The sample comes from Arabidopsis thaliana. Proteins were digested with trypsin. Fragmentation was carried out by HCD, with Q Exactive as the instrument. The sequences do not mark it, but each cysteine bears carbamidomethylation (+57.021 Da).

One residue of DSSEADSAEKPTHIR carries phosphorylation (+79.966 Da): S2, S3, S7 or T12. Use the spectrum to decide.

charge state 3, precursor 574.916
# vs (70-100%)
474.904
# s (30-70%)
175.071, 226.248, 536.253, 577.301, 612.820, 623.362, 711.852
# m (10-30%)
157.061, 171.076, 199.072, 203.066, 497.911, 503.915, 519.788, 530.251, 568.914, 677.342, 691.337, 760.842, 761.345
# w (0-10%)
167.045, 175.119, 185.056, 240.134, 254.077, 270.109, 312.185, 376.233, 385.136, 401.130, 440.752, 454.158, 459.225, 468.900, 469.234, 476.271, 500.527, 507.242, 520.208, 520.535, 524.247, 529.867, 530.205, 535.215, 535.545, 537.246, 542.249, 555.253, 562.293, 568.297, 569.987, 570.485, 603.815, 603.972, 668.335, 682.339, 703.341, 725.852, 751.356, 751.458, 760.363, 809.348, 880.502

It sits on S3: DSS[Phospho]EADSAEKPTHIR. Evidence: b2+ at 203.066 and y13++ at 760.842. Fits S3. Does not fit S2. The modification must be on S3, not on S7, to fit y10++ at 577.301, y11++ at 612.820 and y12++ at 677.342. S3, not T12, is consistent with y10++ at 577.301, y11++ at 612.820 and y5+ at 623.362.

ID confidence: firm
Assignments: a2+ = 175.071; y1+ = 175.119; b2-H2O+ = 185.056; b2+ = 203.066; y5++ = 312.185; y6++ = 376.233; b4-H3PO4+ = 401.130; y7++ = 440.752; y8++ = 476.271; y9++ = 519.788; y10-H2O++ = 568.297; precursor-H2O+++ = 568.914; y10++ = 577.301; y11-H2O++ = 603.815; y11++ = 612.820; y5+ = 623.362; y12-H2O++ = 668.335; y12++ = 677.342; y13-H3PO4++ = 711.852; y6+ = 751.458; y13++ = 760.842; y13++ iso1 = 761.345; y7+ = 880.502